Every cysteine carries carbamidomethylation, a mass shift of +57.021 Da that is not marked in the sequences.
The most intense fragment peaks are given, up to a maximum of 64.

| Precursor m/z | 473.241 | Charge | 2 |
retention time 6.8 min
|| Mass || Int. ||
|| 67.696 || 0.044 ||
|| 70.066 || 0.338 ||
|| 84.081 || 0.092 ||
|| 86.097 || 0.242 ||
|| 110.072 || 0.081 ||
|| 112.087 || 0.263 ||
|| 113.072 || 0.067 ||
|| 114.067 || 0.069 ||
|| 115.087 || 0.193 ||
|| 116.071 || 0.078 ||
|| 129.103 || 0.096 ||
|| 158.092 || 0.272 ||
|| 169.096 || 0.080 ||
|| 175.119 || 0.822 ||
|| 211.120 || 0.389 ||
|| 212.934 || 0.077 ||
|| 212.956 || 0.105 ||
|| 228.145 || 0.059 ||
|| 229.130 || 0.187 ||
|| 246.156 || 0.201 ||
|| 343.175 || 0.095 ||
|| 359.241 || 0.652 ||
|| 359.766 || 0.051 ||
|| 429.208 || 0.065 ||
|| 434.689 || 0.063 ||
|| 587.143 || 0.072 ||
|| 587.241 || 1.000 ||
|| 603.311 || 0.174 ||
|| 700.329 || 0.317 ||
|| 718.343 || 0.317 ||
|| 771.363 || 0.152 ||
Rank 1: ARDEDIAR, secure
Mods: none; Calculated monoisotopic mass: 944.4676 Da; Matched intensity: 78%; Bonds covered: 5 of 7; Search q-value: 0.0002; Measured neutral mass: 944.467 Da; Order not fixed by the main ion series: A1-R2, E4-D5
Interpreted peaks:
| m/z | ion |
|---|---|
| 86.097 | immonium L/I |
| 112.087 | immonium R-NH3 |
| 158.092 | y1-NH3 |
| 175.119 | y1 |
| 211.120 | b2-NH3 |
| 228.145 | b2 |
| 229.130 | y2-NH3 |
| 246.156 | y2 |
| 343.175 | b3 |
| 359.241 | y3 |
| 429.208 | y7-NH3^2 |
| 587.241 | b5 |
| 603.311 | y5 |
| 700.329 | b6 |
| 718.343 | y6 |
| 771.363 | b7 |

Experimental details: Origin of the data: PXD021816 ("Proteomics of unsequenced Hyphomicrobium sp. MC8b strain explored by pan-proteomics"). Sampled organism(s): Hyphomicrobium sp. MC8b. Sample details: strain: MC8b; material: cells; medium: mineral minimal medium; time: exponential phase; genome: PRJEB40967. Digestion: trypsin. Data acquired on Q Exactive HF.